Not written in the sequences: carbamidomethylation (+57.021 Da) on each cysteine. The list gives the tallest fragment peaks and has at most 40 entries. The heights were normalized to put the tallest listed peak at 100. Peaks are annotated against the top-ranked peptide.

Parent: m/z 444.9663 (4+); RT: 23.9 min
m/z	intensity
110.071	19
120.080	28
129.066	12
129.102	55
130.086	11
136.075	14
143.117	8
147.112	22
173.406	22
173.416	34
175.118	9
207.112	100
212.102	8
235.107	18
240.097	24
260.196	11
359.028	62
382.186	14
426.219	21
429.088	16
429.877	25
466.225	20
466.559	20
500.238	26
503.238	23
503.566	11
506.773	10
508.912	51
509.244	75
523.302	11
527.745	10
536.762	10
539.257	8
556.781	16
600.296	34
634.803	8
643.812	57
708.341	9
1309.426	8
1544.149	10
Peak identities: imm(H) (110.071); imm(F) (120.080); y1 (175.118); a2 (207.112); b2 (235.107); y4 (426.219); y9 2+ (500.238); y10 2+ (556.781); y11 2+ (600.296); y12-H2O 2+ (634.803); y12 2+ (643.812)
Candidate: SFQQSSLSRDSQGHGR (prob. 90%)
Modified residues: none
Error: +3.5 ppm
Explained intensity: 35%
Cleavages seen: 7 of 15
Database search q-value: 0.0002
Source protein: Matrin-3 (MATR3, P43243)
Organism: Homo sapiens

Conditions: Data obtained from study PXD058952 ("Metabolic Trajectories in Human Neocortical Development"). The sample was prepared from Homo sapiens. Digestion protease: trypsin. Which instrument and fragmentation? Orbitrap Fusion and HCD.